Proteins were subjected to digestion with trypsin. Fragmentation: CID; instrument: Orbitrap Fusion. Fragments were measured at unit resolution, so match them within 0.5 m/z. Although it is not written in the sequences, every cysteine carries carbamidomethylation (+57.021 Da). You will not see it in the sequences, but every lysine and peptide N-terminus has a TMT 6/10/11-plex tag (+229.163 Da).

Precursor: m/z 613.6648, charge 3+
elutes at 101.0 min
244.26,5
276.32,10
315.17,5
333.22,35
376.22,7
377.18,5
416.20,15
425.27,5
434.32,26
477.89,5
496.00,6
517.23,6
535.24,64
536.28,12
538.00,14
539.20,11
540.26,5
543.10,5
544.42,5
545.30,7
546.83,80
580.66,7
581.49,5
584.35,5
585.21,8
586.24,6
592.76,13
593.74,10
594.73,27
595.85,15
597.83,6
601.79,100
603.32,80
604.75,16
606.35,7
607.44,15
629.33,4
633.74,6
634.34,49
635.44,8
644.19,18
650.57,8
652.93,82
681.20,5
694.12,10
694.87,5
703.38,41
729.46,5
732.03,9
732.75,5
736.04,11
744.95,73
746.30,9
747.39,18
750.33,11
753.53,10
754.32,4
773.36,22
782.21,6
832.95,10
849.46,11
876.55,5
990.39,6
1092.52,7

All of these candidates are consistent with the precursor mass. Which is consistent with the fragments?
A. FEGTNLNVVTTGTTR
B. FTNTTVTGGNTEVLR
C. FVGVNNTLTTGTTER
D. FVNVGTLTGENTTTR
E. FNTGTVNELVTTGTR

E (FNTGTVNELVTTGTR). Ion types: b and y; matched: 5 for A, 5 for B, 5 for C, 7 for D and 17 for E.

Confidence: almost certain, 99%
Fragment matches:
| m/z | ion |
|---|---|
| 652.93 | b10++ |
| 603.32 | b9++ |
| 546.83 | b8++ |
| 744.95 | b12-H2O++ |
| 535.24 | y5+ |
| 634.34 | y6+ |
| 703.38 | b11++ |
| 333.22 | y3+ |
| 434.32 | y4+ |
| 773.36 | b13-H2O++ |
| 747.39 | y7+ |
| 416.20 | y4-H2O+ |
| 538.00 | b8-H2O++ |
| 536.28 | y5+ isotope |
| 849.46 | b6+ |
| 750.33 | b5+ |
| 832.95 | b14++ |
| 732.03 | y14++ |
| 635.44 | y6+ isotope |
| 1092.52 | b8+ |
| 545.30 | y10++ |
| 496.00 | y9++ |
| 990.39 | y9+ |
| 517.23 | y5-H2O+ |
| 315.17 | y3-H2O+ |
| 729.46 | y7-H2O+ |
| 876.55 | y8+ |